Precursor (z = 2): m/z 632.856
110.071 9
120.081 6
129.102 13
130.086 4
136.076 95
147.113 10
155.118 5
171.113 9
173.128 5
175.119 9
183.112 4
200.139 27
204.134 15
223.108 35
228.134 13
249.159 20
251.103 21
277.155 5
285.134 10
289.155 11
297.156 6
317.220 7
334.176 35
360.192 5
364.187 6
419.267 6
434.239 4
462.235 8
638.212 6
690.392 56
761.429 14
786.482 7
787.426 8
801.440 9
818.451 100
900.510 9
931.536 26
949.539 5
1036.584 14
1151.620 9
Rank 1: IGYIGAPAYIAR
Chance of being right: 99%
Mods: none | Monoisotopic mass: 1263.6976 Da | Intensity explained: 58% | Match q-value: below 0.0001 | From protein: Aminotransferase (SAMN05192540_0314, A0A1H4JDU5)
Peak labels:
- 175.119: y1
- 690.392: y6
- 761.429: y7
- 818.451: y8
- 931.536: y9
- 1151.620: y11
- 171.113: b2
- 334.176: b3
- 249.159: internal-YI-CO
- 277.155: internal-YI
- 297.156: internal-GAPA
- 136.076: imm(Y)

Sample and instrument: Species of origin: Maribacter sp. MAR_2009_72. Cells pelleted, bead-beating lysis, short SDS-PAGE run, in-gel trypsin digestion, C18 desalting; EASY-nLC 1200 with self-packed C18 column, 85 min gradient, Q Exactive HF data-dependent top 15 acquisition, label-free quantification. Experimental condition: strain: MAR_2009_72 (DSM 29384); material: cells; medium: HaHa_100V with 0.3 g/L casamino acids; treatment: galactose; dose: 2 g/L; time: harvest at OD600 0.25. Proteolysis was carried out with trypsin. Acquisition: HCD on Q Exactive HF.